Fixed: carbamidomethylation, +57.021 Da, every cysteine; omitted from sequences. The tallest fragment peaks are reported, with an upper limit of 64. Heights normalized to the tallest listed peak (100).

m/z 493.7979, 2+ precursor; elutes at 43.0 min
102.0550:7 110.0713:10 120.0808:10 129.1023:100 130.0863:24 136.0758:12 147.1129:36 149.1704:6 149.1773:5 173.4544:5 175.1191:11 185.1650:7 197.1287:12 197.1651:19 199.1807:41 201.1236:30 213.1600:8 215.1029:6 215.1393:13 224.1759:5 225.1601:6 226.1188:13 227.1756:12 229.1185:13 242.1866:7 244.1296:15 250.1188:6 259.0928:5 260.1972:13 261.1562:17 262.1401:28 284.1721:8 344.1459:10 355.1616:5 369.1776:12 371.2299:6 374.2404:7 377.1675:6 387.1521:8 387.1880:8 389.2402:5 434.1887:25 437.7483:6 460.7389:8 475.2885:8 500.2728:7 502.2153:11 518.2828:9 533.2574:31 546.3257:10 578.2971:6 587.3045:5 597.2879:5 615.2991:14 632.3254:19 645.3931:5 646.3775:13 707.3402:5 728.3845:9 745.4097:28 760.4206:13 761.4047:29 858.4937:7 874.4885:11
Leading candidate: KIIVVGDDK (confidence 99%)
Modified residues: none
Chemical formula: C44H79N11O14
Precursor mass error: +0.5 ppm
Share of listed intensity explained: 43%
Cleavages seen: 8 of 8
Protein match: Disulfide isomerase (HMPREF0397_0026, D5R9Z1)
Species: Fusobacterium nucleatum
Precursor neutral mass: 985.581 Da
Order taken from the database: none
Marked peaks: 129.1023 y1-H2O; 130.0863 y1-NH3; 147.1129 y1; 224.1759 b2-H2O; 225.1601 b2-NH3; 242.1866 b2; 244.1296 y2-H2O; 262.1401 y2; 377.1675 y3; 387.1521 VGDD internal; 434.1887 y4; 533.2574 y5; 615.2991 y6-NH3; 632.3254 y6; 728.3845 y7-NH3; 745.4097 y7; 858.4937 y8
Further peaks fit a co-eluting peptide: VEDVATINK, 2+, precursor 494.77. Ions: 229.1185 b2; 261.1562 y2; 344.1459 b3; 374.2404 y3; 475.2885 y4; 546.3257 y5; 645.3931 y6; 760.4206 y7

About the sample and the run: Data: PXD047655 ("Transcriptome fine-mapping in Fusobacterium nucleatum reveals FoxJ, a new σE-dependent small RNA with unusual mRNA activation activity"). organism=Fusobacterium nucleatum subsp. nucleatum ATCC 23726. The sample: strain: ATCC 23726; material: cells; genome: NZ_CP028109.1. Proteins were proteolysed with trypsin. Mass spectrometer: Orbitrap Fusion. Fragmentation method: HCD.